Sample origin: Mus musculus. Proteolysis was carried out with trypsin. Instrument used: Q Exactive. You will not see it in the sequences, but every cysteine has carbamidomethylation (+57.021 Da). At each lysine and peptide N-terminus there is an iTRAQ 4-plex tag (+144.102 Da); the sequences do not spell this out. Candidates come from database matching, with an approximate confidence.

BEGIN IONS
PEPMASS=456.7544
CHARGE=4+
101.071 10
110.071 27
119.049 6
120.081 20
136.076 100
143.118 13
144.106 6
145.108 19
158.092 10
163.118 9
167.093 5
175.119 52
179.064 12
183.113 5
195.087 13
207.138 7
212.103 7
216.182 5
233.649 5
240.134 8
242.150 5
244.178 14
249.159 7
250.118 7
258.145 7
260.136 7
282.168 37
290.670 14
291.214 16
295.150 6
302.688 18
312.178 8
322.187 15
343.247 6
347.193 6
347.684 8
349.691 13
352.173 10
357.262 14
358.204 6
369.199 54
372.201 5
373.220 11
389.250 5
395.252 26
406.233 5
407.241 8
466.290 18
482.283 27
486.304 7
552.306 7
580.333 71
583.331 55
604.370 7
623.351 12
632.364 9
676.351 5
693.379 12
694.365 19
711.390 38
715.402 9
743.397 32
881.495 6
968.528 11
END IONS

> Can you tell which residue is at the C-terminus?
Residue: arginine (R).

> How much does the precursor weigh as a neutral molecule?
1822.988 Da; that is (m/z − 1.00728) times 4.

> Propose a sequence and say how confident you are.
1. HIANYISGIQTIGHR (almost certain)

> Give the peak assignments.
101.071 (immonium Q), 110.071 (immonium H), 136.076 (immonium Y), 145.108 (intact tag), 158.092 (y1-17), 167.093 (int(GH-28)), 175.119 (y1), 195.087 (int(GH)), 233.649 (b3^2+), 240.134 (int(ISG-18)), 242.150 (int(IQ)), 258.145 (int(ISG)), 282.168 (b1), 290.670 (b4^2+), 295.150 (y2-17), 312.178 (y2), 347.193 (y6-18^2+), 347.684 (y6-17^2+), 352.173 (y3-17), 369.199 (y3), 372.201 (b5^2+), 395.252 (b2), 466.290 (b3), 482.283 (y4), 580.333 (b4), 583.331 (y5), 693.379 (y6-18), 694.365 (y6-17), 711.390 (y6), 715.402 (a5), 743.397 (b5), 881.495 (y8), 968.528 (y9)

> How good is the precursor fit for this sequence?
Compared with the calculated m/z (456.7554), the error amounts to -2.1 ppm.

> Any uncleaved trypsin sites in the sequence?
Missed cleavages: none.

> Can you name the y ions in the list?
y1, y2, y3, y4, y5, y6, y8 and y9.

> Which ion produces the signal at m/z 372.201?
The peak at m/z 372.201 is b5^2+: the first 5 residues (HIANY), charge 2+.